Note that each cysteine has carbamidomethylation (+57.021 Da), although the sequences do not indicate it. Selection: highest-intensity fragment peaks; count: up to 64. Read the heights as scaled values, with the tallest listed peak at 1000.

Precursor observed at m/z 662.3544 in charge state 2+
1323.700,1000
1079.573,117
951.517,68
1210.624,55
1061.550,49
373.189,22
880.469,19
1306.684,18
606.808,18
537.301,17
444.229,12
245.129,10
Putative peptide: IMQAK[hydroxyisobutyryl]EDFKK
Reliability: 0.80
Other possibilities: IMQAKEDFK[hydroxyisobutyryl]K - 0.05; none of these - 0.15
Localization is not certain.
From protein: Transcription elongation regulator 1 (Tcerg1, Q8CGF7) | Position in protein: 727-736
Annotated peaks, taking the likeliest candidate:
537.301 y4
880.469 y6
951.517 y7
1079.573 y8
1210.624 y9
245.129 b2
373.189 b3
444.229 b4
1061.550 y8-H2O
1323.700 prec

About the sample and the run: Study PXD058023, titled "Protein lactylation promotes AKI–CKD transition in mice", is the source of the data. Derived from Mus musculus. Sample details: material: kidney. For digestion, trypsin was used. Analysis was carried out on timsTOF Pro. Fragments with a clear isotope pattern were recalculated as singly charged ions.